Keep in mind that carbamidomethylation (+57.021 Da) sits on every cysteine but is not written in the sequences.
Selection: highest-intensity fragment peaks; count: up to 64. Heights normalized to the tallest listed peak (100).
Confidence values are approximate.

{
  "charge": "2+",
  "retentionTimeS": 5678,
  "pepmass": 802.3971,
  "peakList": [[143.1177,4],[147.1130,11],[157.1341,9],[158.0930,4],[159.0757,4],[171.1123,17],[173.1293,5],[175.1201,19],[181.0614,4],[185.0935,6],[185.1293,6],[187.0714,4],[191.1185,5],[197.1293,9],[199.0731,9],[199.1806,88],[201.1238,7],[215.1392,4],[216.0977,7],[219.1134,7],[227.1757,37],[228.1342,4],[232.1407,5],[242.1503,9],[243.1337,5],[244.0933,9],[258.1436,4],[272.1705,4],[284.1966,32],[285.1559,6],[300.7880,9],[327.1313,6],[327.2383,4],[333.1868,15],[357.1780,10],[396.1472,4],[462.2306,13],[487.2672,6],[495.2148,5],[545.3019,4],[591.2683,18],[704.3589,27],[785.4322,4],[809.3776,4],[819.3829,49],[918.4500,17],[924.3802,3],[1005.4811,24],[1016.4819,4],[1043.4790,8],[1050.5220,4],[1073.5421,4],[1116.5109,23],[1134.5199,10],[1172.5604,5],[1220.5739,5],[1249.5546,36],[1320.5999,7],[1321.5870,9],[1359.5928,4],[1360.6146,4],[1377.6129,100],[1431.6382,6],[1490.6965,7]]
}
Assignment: ILGADT[Formyl]SVDLEETGR
Match probability: 0.90
PTMs: formylation on T6; Calculated monoisotopic mass: 1602.7737 Da; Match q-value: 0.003; Neutral mass: 1602.780 Da
Marked peaks: 1377.6129 y(13)+ | 199.1806 a(2)+ | 819.3829 y(7)+ | 227.1757 b(2)+ | 1249.5546 y(11)+ | 284.1966 b(3)+ | 704.3589 y(6)+ | 1005.4811 y(9)+ | 1116.5109 y(10)-H2O+ | 175.1201 y(1)+ | 591.2683 y(5)+ | 918.4500 y(8)+ | 171.1123 LG internal | 333.1868 y(3)+ | 462.2306 y(4)+ | 357.1780 LGAD internal | 1134.5199 y(10)+ | 242.1503 LGA internal | 244.0933 GAD internal | 1320.5999 y(12)+ | 1490.6965 y(14)+ | 232.1407 y(2)+ | 243.1337 LE internal | 187.0714 AD internal | 159.0757 TG internal | 158.0930 y(1)-NH3+ | 1359.5928 y(13)-H2O+ | 143.1177 LG-CO internal | 215.1392 LE-CO internal

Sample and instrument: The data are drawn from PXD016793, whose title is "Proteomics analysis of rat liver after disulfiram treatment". In terms of species, the sample is from Rattus norvegicus. Sample details: strain: Sprague-Dawley; material: liver; treatment: disulfiram; dose: 100 mg/kg body weight; medium: standard diet; time: 12 weeks. Protease used: trypsin. The peptide ions were fragmented by HCD; the mass spectrometer was Q Exactive.